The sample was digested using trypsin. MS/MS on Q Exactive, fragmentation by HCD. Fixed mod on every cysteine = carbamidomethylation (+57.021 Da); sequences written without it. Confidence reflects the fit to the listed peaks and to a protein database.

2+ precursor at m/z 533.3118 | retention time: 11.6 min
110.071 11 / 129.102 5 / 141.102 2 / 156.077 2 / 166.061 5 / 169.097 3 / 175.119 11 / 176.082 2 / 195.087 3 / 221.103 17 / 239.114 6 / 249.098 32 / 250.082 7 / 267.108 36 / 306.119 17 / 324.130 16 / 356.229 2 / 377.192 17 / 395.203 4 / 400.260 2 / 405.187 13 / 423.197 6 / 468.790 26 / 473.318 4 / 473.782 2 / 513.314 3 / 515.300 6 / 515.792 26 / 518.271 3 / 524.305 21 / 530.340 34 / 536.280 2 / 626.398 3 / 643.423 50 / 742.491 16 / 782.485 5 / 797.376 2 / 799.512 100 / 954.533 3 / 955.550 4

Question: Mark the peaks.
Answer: H immonium = 110.071; y1 = 175.119; internal-HG = 195.087; a2 = 239.114; b2-H2O = 249.098; b2 = 267.108; b3-H2O = 306.119; b3 = 324.130; internal-LGGK = 356.229; a4 = 395.203; y8++ = 400.260; b4-H2O = 405.187; b4 = 423.197; y9++ = 468.790; y4 = 473.318; y5-NH3 = 513.314; b5-H2O = 518.271; precursor-H2O++ = 524.305; y5 = 530.340; b5 = 536.280; y6-NH3 = 626.398; y6 = 643.423; y7 = 742.491; y8-NH3 = 782.485; y8 = 799.512

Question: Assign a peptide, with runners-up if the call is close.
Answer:
#1 EHGVLGGKLR, high

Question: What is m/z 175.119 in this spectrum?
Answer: m/z 175.119 represents y1, namely the last residue (R), charge 1+.

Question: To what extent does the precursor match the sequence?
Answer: theoretical_mz=533.3118; error=0.0 ppm.

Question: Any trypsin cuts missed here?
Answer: The chain stayed uncut after K8, which makes 1.

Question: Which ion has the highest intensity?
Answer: That peak, m/z 799.512, is y8: the last 8 residues (GVLGGKLR), charge 1+.